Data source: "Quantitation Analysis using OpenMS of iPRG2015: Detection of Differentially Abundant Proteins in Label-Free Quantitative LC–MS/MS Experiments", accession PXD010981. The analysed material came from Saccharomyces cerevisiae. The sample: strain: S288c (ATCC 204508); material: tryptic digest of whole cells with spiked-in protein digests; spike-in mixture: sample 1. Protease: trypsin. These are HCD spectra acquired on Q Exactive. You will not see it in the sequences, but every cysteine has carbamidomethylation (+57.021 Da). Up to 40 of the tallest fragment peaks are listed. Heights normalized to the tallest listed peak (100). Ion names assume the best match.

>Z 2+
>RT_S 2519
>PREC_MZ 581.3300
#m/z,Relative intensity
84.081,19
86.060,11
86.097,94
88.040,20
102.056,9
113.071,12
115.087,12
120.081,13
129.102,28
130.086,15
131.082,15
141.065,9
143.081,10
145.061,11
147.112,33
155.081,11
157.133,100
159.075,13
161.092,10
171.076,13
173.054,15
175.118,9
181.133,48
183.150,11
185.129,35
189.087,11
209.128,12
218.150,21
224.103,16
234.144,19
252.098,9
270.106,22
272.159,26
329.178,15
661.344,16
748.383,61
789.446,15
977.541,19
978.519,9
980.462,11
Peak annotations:
y1: 147.112
y2: 234.144
y8: 789.446
y10: 977.541
b2: 185.129
b3: 272.159
y1-H2O: 129.102
y1-NH3: 130.086
a2: 157.133
TG-CO internal: 131.082
TG-H2O internal: 141.065
TG internal: 159.075
ST-CO internal: 161.092
ST-H2O internal: 171.076
ST internal: 189.087
K-NH3 immonium: 84.081
L/I immonium: 86.097
Proposed peptide: AISTGTNAIVSK 90%
Formula: C49H88N14O18
Calculated monoisotopic mass: 1160.6401 Da
Precursor error: +4.6 ppm
Explained intensity: 55%
Bonds covered: 5 of 11
Organism: Saccharomyces cerevisiae
Order not fixed by the main ion series: A1-I2, G5-V10